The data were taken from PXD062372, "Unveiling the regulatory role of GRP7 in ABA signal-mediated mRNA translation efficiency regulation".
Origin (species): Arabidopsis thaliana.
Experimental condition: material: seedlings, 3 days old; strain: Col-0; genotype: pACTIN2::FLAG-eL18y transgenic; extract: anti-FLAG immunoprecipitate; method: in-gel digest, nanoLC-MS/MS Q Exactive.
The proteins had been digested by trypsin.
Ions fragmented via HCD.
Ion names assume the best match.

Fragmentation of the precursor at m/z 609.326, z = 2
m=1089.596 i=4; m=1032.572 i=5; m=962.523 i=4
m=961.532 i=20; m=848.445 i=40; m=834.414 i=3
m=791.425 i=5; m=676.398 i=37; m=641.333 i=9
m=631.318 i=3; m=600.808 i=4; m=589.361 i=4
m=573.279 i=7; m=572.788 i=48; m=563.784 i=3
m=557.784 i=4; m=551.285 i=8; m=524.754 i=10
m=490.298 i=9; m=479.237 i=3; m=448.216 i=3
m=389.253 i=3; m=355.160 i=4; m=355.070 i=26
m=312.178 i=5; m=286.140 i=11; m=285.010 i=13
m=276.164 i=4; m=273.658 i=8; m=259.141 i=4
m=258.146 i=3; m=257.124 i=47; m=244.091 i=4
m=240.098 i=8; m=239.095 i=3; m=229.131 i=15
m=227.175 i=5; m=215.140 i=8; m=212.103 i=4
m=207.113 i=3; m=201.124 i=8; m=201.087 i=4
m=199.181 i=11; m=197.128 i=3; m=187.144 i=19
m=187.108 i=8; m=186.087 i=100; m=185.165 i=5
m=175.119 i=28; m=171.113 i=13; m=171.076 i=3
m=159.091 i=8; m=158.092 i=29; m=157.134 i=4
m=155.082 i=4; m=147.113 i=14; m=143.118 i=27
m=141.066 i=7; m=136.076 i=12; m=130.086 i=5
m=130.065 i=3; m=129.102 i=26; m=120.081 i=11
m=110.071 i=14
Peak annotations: 175.119 is y1, 276.164 is y2, 389.253 is y3, 490.298 is y4, 589.361 is y5, 676.398 is y6, 791.425 is y7, 848.445 is y8, 961.532 is y9, 1032.572 is y10, 1089.596 is y11, 186.087 is b2, 257.124 is b3, 259.141 is y2-NH3, 158.092 is a2, 229.131 is a3, 600.808 is precursor-NH3 2+, 143.118 is internal LG-CO, 171.113 is internal LG, 187.108 is internal SV, 187.144 is internal TI-CO, 197.128 is internal TI-H2O, 201.124 is internal VT, 215.140 is internal TI, 286.140 is internal LGD
Match: (cam)-AGALGDSVTITR (highly likely, 85%)
Modifications: carbamidomethylation on the N-terminus
Formula: C50H88N16O19
Monoisotopic mass: 1216.6412 Da
Intensity explained: 58%
Backbone bonds with an ion: 11 of 11
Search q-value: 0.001
Precursor neutral mass: 1216.637 Da
Stretches of unproven order: none